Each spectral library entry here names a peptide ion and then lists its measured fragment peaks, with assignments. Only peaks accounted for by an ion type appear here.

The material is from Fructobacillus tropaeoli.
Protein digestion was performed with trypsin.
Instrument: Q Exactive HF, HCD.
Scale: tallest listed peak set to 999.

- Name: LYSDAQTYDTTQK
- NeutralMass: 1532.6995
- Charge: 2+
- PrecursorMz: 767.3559
|ProductMz|Int.|label|
|:---|:---|:---|
|136.076|999|imm(Y)|
|249.160|911|a2|
|86.097|670|imm(L/I)|
|277.154|219|b2|
|129.103|123|y1-H2O|
|101.071|111|imm(Q)|
|477.268|107|y4|
|147.112|88|y1|
|84.081|76|imm(K-NH3)|
|376.218|75|y3|
|258.144|67|y2-NH3|
|275.173|63|y2|
|251.102|62|internal YS|
|592.295|60|y5|
|274.104|59|internal SDA|
|200.103|57|internal AQ|
|366.129|54|internal YSD|
|84.045|53|imm(Q-NH3)|
|203.066|51|internal SD|
|257.161|44|y2-H2O|
|755.358|43|y6|
|223.108|39|internal YS-CO|
|130.086|34|y1-NH3|
|856.406|34|y7|
|230.113|34|internal QT|
|364.186|27|b3|
|402.162|26|internal SDAQ|
|60.045|25|imm(S)|
|437.168|23|internal YSDA|
Assignment confidence: 0.99

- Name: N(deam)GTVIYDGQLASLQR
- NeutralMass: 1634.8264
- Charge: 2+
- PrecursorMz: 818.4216
|ProductMz|Int.|label|
|:---|:---|:---|
|355.160|999|b4-H2O|
|256.092|910|b3-H2O|
|274.103|611|b3|
|373.171|544|b4|
|86.097|353|imm(L/I)|
|345.176|313|a4|
|503.293|278|y4|
|72.081|261|imm(V)|
|574.331|220|y5|
|175.119|204|y1|
|687.413|153|y6|
|185.165|132|internal VI-CO|
|468.243|127|b5-H2O|
|303.177|125|y2|
|173.128|117|internal TV-CO|
|246.107|109|a3|
|213.159|104|internal VI|
|74.061|96|imm(T)|
|201.123|94|internal TV|
|416.259|82|y3|
|258.146|61|internal GTV|
|136.075|60|imm(Y)|
|145.060|58|a2|
|872.495|57|y8|
|173.054|53|b2|
|336.118|45|internal YDG|
|158.093|40|y1-NH3|
Assignment confidence: 0.99

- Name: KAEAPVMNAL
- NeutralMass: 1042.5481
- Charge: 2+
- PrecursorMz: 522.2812
|ProductMz|Int.|label|
|:---|:---|:---|
|86.097|999|imm(L/I)|
|104.053|874|imm(M)|
|84.081|622|imm(K-NH3)|
|87.056|535|imm(N)|
|132.102|490|y1|
|596.340|465|b6|
|72.081|336|imm(V)|
|203.139|302|y2|
|246.090|271|internal MN|
|70.066|265|imm(P)|
|84.045|226|imm(E-H2O)|
|400.218|220|b4|
|102.055|171|imm(E)|
|186.087|162|internal NA|
|158.092|162|internal NA-CO|
|201.087|161|internal AE|
|727.375|155|b7|
|197.128|137|internal PV|
|442.212|89|internal PVMN|
|169.133|85|internal PV-CO|
|497.269|85|b5|
|173.092|75|internal AE-CO|
|328.170|69|internal PVM|
|568.342|68|a6|
|513.247|63|internal PVMNA|
|317.126|61|internal MNA|
|101.107|52|a1|
|329.181|49|b3|
|200.140|43|b2|
|311.173|39|b3-H2O|
Assignment confidence: 0.99

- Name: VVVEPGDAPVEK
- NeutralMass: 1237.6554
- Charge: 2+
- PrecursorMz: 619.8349
|ProductMz|Int.|label|
|:---|:---|:---|
|199.144|999|b2|
|72.081|825|imm(V)|
|171.149|802|a2|
|472.276|276|y4|
|298.212|247|b3|
|84.081|210|imm(K-NH3)|
|229.118|201|internal VE|
|812.412|152|y8|
|201.123|150|internal VE-CO|
|129.102|149|y1-H2O|
|543.314|145|y5|
|406.711|119|y8^2+|
|70.066|118|imm(P)|
|328.186|97|internal VVE|
|147.113|64|y1|
|276.156|47|y2|
|326.170|44|internal VEP|
|715.361|40|y7|
|427.255|37|b4|
|270.108|35|internal PGD|
|258.145|35|y2-H2O|
|341.146|34|internal PGDA|
|399.260|26|a4|
|438.198|23|internal PGDAP|
|454.266|23|y4-H2O|
|537.265|23|internal PGDAPV|
|101.108|18|imm(K)|
|375.222|18|y3|
|169.133|17|internal PV-CO|
|102.055|16|imm(E)|
|130.086|15|y1-NH3|
|197.128|15|internal PV|
|794.405|14|y8-H2O|
|310.173|11|internal VVE-H2O|
Assignment confidence: 0.99

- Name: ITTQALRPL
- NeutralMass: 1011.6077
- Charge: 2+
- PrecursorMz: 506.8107
|ProductMz|Int.|label|
|:---|:---|:---|
|86.097|999|imm(L/I)|
|569.376|232|y5|
|187.144|227|a2|
|70.066|155|imm(P)|
|215.139|152|b2|
|74.061|140|imm(T)|
|229.154|123|y2|
|197.128|110|b2-H2O|
|498.338|106|y4|
|84.045|101|imm(Q-NH3)|
|230.113|86|internal TQ|
|798.484|82|y7|
|697.434|78|y6|
|101.071|73|imm(Q)|
|385.256|68|y3|
|298.176|42|b3-H2O|
|212.103|38|internal TQ-H2O|
|680.410|35|y6-NH3|
|185.092|32|internal TT-H2O|
|432.260|32|b8-H2O^2+|
|341.228|32|internal ALR|
|301.151|25|internal TQA|
|175.107|22|internal TT-CO|
|203.103|21|internal TT|
|402.198|19|internal TTQA|
|112.087|19|imm(R-NH3)|
Assignment confidence: 0.99